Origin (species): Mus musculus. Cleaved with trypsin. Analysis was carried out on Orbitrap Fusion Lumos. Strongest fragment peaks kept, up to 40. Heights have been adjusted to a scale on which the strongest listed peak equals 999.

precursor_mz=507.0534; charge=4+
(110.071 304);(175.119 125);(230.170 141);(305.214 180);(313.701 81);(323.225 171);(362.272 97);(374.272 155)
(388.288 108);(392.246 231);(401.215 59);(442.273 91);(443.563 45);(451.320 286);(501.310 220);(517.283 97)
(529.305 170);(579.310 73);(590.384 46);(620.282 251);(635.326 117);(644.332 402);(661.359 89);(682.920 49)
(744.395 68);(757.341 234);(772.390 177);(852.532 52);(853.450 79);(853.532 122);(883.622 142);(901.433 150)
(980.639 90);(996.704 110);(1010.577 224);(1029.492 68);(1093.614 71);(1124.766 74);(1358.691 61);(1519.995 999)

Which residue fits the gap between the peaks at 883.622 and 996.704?
Difference 113.082, in line with leucine or isoleucine (L/I) (residue mass 113.084).

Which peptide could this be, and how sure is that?
[+304.2071]-SHDQEQLK[+304.2071]K[+304.2071] - near certain, 99%

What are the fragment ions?
451.320 y(1); 883.622 y(2); 996.704 y(3); 1124.766 y(4); 392.246 b(1); 529.305 b(2); 644.332 b(3); 772.390 b(4); 901.433 b(5); 1029.492 b(6); 682.920 y(6)-NH3++; 501.310 a(2); 744.395 a(4); 110.071 imm(H); 305.214 whole tag

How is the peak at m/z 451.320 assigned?
The annotation at m/z 451.320 is y(1), which stands for the last residue (K), charge 1+.

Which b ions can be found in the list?
b1, b2, b3, b4, b5 and b6.

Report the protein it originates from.
Acyl-coenzyme A synthetase ACSM3, mitochondrial (Acsm3, Q3UNX5), residues 526 to 534.